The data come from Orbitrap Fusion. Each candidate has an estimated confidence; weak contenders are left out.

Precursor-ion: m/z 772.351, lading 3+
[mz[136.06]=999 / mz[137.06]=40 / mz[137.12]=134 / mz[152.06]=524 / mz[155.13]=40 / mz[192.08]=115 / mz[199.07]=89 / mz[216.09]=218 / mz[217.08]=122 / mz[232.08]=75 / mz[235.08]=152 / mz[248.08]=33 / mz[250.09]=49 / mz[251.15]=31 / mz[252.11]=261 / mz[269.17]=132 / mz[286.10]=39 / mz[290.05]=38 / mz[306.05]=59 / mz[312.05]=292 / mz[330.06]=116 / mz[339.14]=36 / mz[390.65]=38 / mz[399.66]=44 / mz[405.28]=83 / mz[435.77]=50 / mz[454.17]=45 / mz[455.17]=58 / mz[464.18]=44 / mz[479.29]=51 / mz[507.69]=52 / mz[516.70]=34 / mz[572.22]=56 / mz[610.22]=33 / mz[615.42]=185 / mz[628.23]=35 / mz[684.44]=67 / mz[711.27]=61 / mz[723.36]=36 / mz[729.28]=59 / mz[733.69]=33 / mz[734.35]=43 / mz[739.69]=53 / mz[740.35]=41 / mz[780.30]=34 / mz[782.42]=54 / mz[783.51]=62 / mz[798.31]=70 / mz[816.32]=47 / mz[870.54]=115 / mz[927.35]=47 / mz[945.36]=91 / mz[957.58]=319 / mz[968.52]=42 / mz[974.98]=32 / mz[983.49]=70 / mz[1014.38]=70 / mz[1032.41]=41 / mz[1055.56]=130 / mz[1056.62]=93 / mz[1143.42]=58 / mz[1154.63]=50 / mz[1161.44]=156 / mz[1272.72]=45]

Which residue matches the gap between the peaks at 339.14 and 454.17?
gap=115.03; residue=aspartate (D); residue mass=115.03

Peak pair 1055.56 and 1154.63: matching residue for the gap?
With a residue mass of 99.07, valine (V) matches the gap of 99.07.

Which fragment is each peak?
y1 +K(+8) 155.13 | y2 +N 269.17 | y3 +K(+8) 405.28 | y5 +PL 615.42 | y6 +S(ph) 782.42 | y8 +SV 968.52 | y9 +S 1055.56 | y10 +V 1154.63 | y20+++ 734.35 | b2 +NH 252.11 | b3 +S 339.14 | b4 +D 454.17 | b6 +SS 628.23 | b7 +T 729.28 | b8 +S 816.32 | b9 +E 945.36 | b10 +S 1032.41 | b10++ 516.70 | b11 +E 1161.44 | y1-H2O 137.12 | y6-H3PO4 684.44 | y7-H3PO4 783.51 | y8-H3PO4 870.54 | y8-H3PO4++ 435.77 | y9-H3PO4 957.58 | y9-H3PO4++ 479.29 | y10-H3PO4 1056.62 | y12-H3PO4 1272.72 | y19-H3PO4++ 983.49 | b2-NH3 235.08 | b6-H2O 610.22 | b7-H2O 711.27 | b8-H2O 798.31 | b8-H2O++ 399.66 | b9-H2O 927.35 | b9-H2O++ 464.18 | b10-H2O 1014.38 | b10-H2O++ 507.69 | b11-H2O 1143.42 | b11-H2O++ 572.22 | prec-H3PO4+++ 739.69 | int. SE-H2O 199.07 | int. SE 217.08

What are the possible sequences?
#1 NHSDSSTSESEVSSVS(ph)PLK(+8)NK(+8) 0.98